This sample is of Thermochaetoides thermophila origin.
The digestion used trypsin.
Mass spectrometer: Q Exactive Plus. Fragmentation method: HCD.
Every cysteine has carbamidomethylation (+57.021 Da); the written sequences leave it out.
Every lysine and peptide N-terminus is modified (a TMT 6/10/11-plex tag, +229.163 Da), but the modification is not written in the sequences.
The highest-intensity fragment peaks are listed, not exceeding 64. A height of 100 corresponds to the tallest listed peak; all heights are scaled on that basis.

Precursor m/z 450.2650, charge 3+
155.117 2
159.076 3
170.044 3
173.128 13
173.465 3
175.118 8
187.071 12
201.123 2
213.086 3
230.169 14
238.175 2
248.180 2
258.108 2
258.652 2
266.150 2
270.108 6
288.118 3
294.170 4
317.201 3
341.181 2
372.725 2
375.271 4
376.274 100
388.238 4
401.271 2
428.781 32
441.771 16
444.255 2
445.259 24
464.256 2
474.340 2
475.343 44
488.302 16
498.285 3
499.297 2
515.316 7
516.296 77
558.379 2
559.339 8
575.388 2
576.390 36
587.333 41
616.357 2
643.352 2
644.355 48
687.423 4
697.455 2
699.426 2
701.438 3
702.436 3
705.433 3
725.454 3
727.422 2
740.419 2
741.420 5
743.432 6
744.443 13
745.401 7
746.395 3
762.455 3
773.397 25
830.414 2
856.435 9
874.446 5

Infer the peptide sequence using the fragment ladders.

The precursor sits at m/z 450.2650 with charge 3+, so the neutral mass is 1347.773 Da.

y ions, from the C-terminus, starting at water plus a proton (19.018):
y1 376.274: +357.256 = K(+229.16)
y2 475.343: +99.069 = V
y3 576.390: +101.047 = T
y4 705.433: +129.043 = E
y5 762.455: +57.022 = G
Gap from the last y ion to MH+: 586.33 = an unresolved gap

b series from the N-terminal end, starting value H+ (1.007):
b1 317.201: +316.194 = S with the terminal +229.16
b2 388.238: +71.037 = A
b3 445.259: +57.021 = G
b4 516.296: +71.037 = A
b5 587.333: +71.037 = A
b6 644.355: +57.022 = G
b7 773.397: +129.042 = E
b8 874.446: +101.049 = T
Subtract the last b ion from the whole peptide (MH+, less water): 456.32 = possibly K(+229.16) + V (order not shown)

This spectrum was matched to SAGAAGETVK, which has a computed mass of 1347.776 Da.

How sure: very high
What each peak is:
159.076,internal GE-28
173.128,internal TV-28
187.071,internal GE
201.123,internal TV
230.169,whole tag
238.175,y2^2+
258.108,internal AGE
270.108,internal GET-18
288.118,internal GET
317.201,b1
372.725,y5-18^2+
376.274,y1
388.238,b2
445.259,b3
475.343,y2
488.302,a4
498.285,b4-18
516.296,b4
558.379,y3-18
559.339,a5
576.390,y3
587.333,b5
616.357,a6
644.355,b6
687.423,y4-18
705.433,y4
744.443,y5-18
745.401,a7
762.455,y5
773.397,b7
856.435,b8-18
874.446,b8